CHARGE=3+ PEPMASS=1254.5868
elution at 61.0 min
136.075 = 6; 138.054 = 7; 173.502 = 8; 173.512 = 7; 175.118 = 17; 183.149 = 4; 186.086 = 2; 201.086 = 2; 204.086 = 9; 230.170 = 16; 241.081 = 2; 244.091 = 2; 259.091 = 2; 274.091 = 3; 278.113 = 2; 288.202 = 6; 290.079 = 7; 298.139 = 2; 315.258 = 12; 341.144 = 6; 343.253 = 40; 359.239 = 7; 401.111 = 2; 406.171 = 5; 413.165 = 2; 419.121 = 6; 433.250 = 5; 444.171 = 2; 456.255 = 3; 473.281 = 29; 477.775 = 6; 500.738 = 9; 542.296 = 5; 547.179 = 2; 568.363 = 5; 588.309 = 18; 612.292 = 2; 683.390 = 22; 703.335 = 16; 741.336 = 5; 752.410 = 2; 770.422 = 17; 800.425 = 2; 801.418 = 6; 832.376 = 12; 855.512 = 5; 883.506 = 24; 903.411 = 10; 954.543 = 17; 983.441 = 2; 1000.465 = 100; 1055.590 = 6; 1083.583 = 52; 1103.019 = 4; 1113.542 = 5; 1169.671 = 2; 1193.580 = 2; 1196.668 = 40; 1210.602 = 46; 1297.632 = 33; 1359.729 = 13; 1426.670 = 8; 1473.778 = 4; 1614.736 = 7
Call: [TMT6plex]-IPQDSIAEIYNQC[Carbamidomethyl]EEQGMESPLPAEDDNAIR (99%)
Formula: C155[13C]4H250N41[15N]O59S2 | Precursor mass error: -0.4 ppm | Matched intensity: 90% | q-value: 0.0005 | From protein: Nuclear pore complex protein Nup107 (NUP107, P57740) | Residues: 715-745 | Measured neutral mass: 3760.739 Da | Stretches of unproven order: P2-Q3, Q12-Q16, G17-M18
Annotated peaks:
136.075 immonium Y
175.118 y_1
186.086 internal QG
201.086 internal AE
230.170 cleaved tag
241.081 internal EE-H2O
244.091 internal QD
259.091 internal EE
278.113 internal YN
288.202 y_2
290.079 internal C[Carbamidomethyl]E
298.139 internal PAE
315.258 a_1
341.144 internal PQD
343.253 b_1
359.239 y_3
401.111 internal C[Carbamidomethyl]EE-H2O
406.171 internal YNQ
413.165 internal PAED
419.121 internal C[Carbamidomethyl]EE
444.171 internal EEQG
456.255 y_4-NH3
473.281 y_4
500.738 y_9++
547.179 internal QC[Carbamidomethyl]EE
568.363 b_3
588.309 y_5
683.390 b_4
703.335 y_6
752.410 b_5-H2O
770.422 b_5
832.376 y_7
855.512 a_6
883.506 b_6
903.411 y_8
954.543 b_7
983.441 y_9-NH3
1000.465 y_9
1055.590 a_8
1083.583 b_8
1113.542 y_10
1193.580 y_11-NH3
1196.668 b_9
1210.602 y_11
1297.632 y_12
1359.729 b_10
1426.670 y_13
1473.778 b_11
1614.736 y_15

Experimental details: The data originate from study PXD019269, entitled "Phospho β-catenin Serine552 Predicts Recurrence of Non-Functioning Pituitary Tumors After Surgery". Source organism: Homo sapiens. Recorded for this sample: material: pituitary tumour tissue; clinical group: non-functioning pituitary tumour; extract: TiO2 phosphopeptide enrichment; tmt channels: non-invasive/non-recurrent (126), invasive (127, 129), recurrent (130); fraction: bRPLC fraction 12. Enzyme used for proteolysis: trypsin. Fragmentation was carried out by HCD, with LTQ Orbitrap as the instrument.